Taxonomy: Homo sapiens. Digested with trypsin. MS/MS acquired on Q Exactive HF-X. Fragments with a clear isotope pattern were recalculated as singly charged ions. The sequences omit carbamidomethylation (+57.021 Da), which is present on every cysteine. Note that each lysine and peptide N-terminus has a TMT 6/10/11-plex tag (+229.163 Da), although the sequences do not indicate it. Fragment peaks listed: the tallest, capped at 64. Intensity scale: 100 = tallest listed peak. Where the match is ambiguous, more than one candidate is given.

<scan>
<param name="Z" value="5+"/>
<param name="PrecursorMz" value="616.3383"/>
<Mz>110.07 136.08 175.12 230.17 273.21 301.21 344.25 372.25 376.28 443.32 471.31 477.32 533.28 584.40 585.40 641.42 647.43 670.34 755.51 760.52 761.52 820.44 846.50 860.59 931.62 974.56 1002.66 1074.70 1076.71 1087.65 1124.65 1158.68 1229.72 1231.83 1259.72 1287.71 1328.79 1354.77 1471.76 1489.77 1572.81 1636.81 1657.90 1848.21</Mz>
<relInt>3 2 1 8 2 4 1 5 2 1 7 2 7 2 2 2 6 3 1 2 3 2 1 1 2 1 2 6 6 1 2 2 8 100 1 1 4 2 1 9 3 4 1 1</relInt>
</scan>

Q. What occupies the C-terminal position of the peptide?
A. R (arginine).

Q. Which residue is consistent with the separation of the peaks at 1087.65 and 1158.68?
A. The match is alanine (A): gap 71.03, residue mass 71.04.

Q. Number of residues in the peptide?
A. Residues: 21.

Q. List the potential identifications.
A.
1. STDHPKYSDM[+15.9949]IVAAIQAEKNR - firm

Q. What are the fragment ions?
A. 1489.77 b9, 230.17 tag ion, 1229.72 y9, 533.28 b3, 1636.81 b10, 1328.79 y10, 670.34 b4, 110.07 immonium H, 1572.81 b10-CH4SO, 1158.68 y8, 136.08 immonium Y, 1124.65 b6, 820.44 int(PKYSD), 974.56 y6, 1087.65 y7, 175.12 y1, 1287.71 b7, 1471.76 b9-H2O, 1259.72 a7, 846.50 y5

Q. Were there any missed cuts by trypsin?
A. Yes: after K6 and K19 (2 in all).